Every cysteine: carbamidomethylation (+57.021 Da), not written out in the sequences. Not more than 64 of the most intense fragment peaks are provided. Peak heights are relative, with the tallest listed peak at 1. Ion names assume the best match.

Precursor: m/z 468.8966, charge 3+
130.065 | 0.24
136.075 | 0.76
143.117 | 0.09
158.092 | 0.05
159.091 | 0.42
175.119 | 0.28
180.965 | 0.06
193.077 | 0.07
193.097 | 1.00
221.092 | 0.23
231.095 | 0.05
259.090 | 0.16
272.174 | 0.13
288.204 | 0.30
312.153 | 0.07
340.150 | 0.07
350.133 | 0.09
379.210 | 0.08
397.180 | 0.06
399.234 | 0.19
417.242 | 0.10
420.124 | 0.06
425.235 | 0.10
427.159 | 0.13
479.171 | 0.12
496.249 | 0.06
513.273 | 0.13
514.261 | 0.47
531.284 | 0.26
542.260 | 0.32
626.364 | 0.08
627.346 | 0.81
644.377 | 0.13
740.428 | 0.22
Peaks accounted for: none made
What it could be: unidentified
Measured neutral mass: 1403.668 Da

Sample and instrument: Derived from Homo sapiens. The protein sample was treated with trypsin for digestion. The measurements used LTQ Orbitrap Elite as the mass spectrometer and HCD for fragmentation.